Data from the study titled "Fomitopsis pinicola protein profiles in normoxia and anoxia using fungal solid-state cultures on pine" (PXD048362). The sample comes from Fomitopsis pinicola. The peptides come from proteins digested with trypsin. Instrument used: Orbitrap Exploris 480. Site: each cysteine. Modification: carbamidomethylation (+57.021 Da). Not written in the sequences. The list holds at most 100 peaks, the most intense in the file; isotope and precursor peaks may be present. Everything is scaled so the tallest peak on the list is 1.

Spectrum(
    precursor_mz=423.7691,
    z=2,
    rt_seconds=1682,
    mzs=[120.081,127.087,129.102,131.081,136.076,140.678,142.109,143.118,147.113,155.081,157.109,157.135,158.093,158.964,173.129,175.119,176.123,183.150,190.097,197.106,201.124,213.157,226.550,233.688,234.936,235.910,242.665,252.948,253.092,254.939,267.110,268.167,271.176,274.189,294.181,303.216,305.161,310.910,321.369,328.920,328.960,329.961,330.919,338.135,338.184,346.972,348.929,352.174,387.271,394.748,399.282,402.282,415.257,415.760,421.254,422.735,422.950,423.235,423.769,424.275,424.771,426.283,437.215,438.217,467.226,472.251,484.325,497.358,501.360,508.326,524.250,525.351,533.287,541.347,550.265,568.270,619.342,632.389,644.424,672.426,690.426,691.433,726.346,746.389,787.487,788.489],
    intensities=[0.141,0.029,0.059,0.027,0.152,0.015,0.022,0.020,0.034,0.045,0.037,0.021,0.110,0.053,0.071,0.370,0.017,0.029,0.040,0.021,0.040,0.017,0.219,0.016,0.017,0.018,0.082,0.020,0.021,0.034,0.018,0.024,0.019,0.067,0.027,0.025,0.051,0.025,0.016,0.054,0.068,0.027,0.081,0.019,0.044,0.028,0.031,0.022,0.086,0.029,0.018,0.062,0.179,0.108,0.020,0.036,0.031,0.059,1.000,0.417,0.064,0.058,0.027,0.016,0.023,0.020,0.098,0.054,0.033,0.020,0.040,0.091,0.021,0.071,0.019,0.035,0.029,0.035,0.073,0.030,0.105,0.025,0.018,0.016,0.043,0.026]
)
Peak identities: 175.12 (y1), 421.25 (y3), 690.43 (y6), 426.28 (b4), 525.35 (b5), 672.43 (b6), 157.11 (y1-18), 158.09 (y1-17), 305.16 (y2-17), 197.11 (b2-17), 508.33 (b5-17), 497.36 (a5), 644.42 (a6), 415.26 (p-17^2), 423.77 (p^2), 120.08 (Imm-F), 176.12 (y1 iso1), 415.76 (p-17^2 iso1), 424.28 (p^2 iso1), 691.43 (y6 iso1)
First choice: RGLVVFR
Reliability: 0.70
Also possible: anything else [0.30]
Observed mass: 845.524 Da